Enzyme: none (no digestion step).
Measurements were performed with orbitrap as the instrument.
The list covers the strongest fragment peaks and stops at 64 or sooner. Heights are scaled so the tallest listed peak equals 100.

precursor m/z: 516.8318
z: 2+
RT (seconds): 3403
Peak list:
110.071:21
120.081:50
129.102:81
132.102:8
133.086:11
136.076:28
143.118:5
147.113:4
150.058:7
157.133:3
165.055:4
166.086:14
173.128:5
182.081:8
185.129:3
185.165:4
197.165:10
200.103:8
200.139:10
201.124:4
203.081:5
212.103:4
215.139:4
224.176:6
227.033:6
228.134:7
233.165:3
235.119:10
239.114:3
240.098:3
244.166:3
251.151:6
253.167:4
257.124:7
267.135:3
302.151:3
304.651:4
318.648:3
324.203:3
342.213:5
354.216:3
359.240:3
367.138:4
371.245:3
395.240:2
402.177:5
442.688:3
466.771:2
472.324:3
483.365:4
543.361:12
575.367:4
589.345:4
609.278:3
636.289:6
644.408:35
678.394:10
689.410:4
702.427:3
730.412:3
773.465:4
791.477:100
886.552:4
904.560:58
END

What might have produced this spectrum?
KLFTAIRAL (0.99)

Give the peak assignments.
791.477,y7
904.560,y8
120.081,immonium F
644.408,y6
543.361,y5
132.102,y1
224.176,b2-18
342.213,y3-17
773.465,y7-18
886.552,y8-18
371.245,b3-18
185.129,y2-18
472.324,y4
359.240,y3

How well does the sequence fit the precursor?
Using the theoretical m/z of 516.8319, one obtains an error of -0.1 ppm.

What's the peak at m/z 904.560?
The peak at m/z 904.560 comes from y8, that is, the last 8 residues (LFTAIRAL), charge 1+.